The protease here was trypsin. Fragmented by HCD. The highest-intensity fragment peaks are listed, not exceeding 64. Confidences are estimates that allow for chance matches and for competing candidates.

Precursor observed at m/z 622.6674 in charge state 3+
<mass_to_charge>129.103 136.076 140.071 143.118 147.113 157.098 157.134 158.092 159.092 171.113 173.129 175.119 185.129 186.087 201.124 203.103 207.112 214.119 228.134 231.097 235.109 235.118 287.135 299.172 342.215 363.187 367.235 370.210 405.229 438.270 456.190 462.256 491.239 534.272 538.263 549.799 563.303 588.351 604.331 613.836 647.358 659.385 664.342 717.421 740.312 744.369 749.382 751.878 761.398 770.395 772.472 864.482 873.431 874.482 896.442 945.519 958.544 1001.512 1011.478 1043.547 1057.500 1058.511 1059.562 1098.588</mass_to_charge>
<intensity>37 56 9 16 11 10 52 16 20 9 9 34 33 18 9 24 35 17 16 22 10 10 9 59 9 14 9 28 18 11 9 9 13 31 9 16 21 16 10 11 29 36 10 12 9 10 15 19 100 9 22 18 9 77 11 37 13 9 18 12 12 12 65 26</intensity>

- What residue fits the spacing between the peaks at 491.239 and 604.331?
  The match is leucine or isoleucine (L/I): gap 113.092, residue mass 113.084.

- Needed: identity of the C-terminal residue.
  Arginine, i.e. R.

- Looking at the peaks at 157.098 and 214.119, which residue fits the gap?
  Gap 57.021: glycine (G), residue mass 57.021.

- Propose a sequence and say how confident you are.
  GVGLNVNNPHFLIMQGR
ID confidence: confident
Alternatives: nothing close

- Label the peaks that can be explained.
  y1 175.119 | y4 491.239 | y5 604.331 | y7 864.482 | y9 1098.588 | y9 2+ 549.799 | y13 2+ 770.395 | b2 157.098 | b3 214.119 | y1-NH3 158.092 | a2 129.103
Likely interfering peptide: ALNALNLEMVR (2+, m/z 622.35): b2 185.129 | b3 299.172 | b4 370.210 | y3 405.229 | y4 534.272 | y5 647.358 | y6 761.398 | y7 874.482 | y8 945.519 | y9 1059.562